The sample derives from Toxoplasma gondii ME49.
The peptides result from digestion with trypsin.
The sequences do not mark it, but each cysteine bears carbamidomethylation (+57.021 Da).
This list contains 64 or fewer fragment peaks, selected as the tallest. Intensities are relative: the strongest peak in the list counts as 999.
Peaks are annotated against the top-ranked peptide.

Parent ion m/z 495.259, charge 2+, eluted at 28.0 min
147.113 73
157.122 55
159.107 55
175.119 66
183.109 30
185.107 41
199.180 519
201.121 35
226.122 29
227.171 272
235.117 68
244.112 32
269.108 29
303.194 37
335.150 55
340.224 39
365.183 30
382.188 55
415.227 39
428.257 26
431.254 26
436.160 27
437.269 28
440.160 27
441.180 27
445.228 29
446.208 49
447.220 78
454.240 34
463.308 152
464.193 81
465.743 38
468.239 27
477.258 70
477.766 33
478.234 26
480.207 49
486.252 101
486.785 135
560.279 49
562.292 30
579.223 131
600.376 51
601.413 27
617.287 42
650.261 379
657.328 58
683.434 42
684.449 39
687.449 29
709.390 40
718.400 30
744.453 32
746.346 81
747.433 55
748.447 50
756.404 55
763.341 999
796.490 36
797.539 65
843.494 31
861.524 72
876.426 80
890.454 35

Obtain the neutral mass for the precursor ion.
988.503 Da, the result of (m/z minus 1.00728) times 2.

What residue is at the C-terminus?
Arginine, symbol R.

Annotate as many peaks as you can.
175.12: y1
199.18: a2
335.15: y2
464.19: y3
486.25: parent-H2O++
579.22: y4
650.26: y5
763.34: y6
876.43: y7

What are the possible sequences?
LILADECR (0.99)

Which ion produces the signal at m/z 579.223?
The peak at m/z 579.223 is the ion y4, which here means the last 4 residues (DECR), charge 1+.

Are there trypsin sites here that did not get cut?
None present.